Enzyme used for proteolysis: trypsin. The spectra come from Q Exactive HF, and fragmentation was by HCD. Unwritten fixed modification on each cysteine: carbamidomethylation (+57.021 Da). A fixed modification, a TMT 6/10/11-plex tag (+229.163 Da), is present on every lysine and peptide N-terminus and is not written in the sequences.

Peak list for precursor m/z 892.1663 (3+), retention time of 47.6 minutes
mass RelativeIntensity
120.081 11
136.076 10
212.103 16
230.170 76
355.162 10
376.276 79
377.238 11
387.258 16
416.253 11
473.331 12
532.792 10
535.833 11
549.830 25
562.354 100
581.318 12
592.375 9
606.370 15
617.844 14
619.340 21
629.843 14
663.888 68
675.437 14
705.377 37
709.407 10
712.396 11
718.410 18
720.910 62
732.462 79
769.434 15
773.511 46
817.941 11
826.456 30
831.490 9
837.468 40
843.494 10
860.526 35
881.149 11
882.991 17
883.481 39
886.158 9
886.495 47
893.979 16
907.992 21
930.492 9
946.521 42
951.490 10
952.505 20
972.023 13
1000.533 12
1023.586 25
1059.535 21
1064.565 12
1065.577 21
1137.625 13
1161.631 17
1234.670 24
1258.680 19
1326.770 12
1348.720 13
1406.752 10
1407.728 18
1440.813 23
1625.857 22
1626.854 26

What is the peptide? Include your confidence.
WKPPMIDNPNYQGIWK
Match confidence: almost certain, 99%

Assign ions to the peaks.
562.354	y2
376.276	y1
732.462	y4
230.170	tag ion
663.888	b7²⁺
720.910	b8²⁺
886.495	prec-NH3³⁺
773.511	b2
860.526	y5
826.456	b10²⁺
1023.586	y6
549.830	b5²⁺
1234.670	y8
1440.813	b8
907.992	b11²⁺
387.258	b2²⁺
893.979	y13-H2O²⁺
212.103	internal NP
606.370	b6²⁺
769.434	b9²⁺
617.844	y8²⁺
675.437	y3
1137.625	y7
1348.720	y9
972.023	b12²⁺
1000.533	b13²⁺
1326.770	b7
817.941	b10-NH3²⁺
416.253	b1
712.396	b8-NH3²⁺
843.494	y5-NH3
136.076	imm(Y)
951.490	y14²⁺
886.158	prec-H2O³⁺

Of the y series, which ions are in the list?
y1, y2, y3, y4, y5, y6, y7, y8, y9 and y14.

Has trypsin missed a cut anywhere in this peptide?
No.

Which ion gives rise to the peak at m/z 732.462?
m/z 732.462 corresponds to y4, i.e. the last 4 residues (GIWK), charge 1+.

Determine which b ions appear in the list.
b1, b2, b5, b6, b7, b8, b9, b10, b11, b12 and b13.